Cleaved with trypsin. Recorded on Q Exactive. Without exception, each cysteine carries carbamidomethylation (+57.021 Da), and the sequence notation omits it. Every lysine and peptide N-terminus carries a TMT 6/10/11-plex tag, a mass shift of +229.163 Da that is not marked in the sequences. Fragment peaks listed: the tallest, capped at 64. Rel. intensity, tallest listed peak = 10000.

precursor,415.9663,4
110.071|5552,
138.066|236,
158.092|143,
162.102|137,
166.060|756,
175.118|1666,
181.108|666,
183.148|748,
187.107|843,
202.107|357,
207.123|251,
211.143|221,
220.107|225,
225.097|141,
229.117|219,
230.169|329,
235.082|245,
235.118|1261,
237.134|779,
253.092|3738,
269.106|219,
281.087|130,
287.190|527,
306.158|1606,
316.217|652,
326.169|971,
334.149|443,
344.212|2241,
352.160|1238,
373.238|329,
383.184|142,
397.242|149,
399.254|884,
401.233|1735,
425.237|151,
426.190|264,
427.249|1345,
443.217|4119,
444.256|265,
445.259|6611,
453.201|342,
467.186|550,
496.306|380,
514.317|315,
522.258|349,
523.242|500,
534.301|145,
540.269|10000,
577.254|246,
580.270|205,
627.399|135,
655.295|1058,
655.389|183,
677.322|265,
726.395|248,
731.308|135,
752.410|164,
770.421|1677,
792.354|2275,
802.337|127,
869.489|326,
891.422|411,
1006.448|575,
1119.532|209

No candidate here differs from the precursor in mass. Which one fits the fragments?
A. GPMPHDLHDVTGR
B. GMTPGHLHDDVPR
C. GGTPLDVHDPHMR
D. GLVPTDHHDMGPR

C = GGTPLDVHDPHMR. How many b and y ions match? 2 for A, 2 for B, 15 for C and 2 for D.

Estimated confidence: almost certain, 99%
Interpreted peaks: 110.071 [Imm-H], 158.092 [y1-NH3], 175.118 [y1], 183.148 [int. PL-CO], 207.123 [int. PH-CO], 211.143 [int. PL], 225.097 [int. HD-CO], 229.117 [int. LD], 230.169 [whole tag], 235.118 [int. PH], 237.134 [int. VH], 253.092 [int. HD], 269.106 [int. HM], 287.190 [b1], 306.158 [y2], 316.217 [a2], 326.169 [int. PLD], 344.212 [b2], 352.160 [int. DVH], 425.237 [int. PLDV], 426.190 [y3-NH3], 427.249 [b3-H2O], 443.217 [y3], 445.259 [b3], 467.186 [int. DVHD], 522.258 [y4-H2O], 523.242 [y4-NH3], 540.269 [y4], 627.399 [a5], 655.295 [y5], 655.389 [b5], 677.322 [int. PLDVHD], 752.410 [b6-H2O], 770.421 [b6], 792.354 [y6], 869.489 [b7], 891.422 [y7], 1006.448 [y8], 1119.532 [y9]